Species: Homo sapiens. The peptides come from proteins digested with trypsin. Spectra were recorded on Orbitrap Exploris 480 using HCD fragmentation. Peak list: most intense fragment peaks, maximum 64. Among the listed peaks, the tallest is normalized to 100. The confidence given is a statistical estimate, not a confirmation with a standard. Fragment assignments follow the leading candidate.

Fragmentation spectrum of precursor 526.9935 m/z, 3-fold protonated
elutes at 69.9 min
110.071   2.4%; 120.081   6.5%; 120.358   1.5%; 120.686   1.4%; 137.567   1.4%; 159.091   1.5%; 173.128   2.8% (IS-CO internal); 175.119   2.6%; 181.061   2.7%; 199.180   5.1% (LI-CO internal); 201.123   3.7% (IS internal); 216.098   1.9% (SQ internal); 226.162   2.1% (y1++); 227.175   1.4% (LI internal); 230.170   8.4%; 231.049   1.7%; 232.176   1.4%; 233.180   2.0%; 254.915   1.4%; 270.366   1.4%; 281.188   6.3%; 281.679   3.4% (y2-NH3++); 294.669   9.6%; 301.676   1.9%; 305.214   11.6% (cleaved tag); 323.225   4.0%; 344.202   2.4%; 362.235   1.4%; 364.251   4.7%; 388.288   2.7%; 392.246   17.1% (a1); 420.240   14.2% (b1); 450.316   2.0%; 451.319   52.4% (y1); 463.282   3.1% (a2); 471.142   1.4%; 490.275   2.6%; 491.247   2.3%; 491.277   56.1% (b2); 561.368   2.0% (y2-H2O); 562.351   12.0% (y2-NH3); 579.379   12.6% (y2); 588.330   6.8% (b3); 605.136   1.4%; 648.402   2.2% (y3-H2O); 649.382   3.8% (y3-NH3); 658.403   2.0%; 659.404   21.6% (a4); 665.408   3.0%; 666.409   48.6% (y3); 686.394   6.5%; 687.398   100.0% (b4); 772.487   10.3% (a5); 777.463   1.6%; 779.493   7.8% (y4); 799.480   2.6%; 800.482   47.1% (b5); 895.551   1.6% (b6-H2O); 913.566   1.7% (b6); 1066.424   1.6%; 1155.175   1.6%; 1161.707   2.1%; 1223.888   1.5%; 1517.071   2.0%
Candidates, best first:
1. (+304.21)-DAPVLISQK(+304.21) (0.99)
Mods: a TMTpro tag on the N-terminus and a TMTpro tag on K9
Formula: C59[13C]14H125N13[15N]4O20
Monoisotopic mass: 1577.9638 Da
Source protein: Complement component C9 (C9, P02748)
Protein's organism: Homo sapiens
Precursor neutral mass: 1577.959 Da
Order taken from the database: none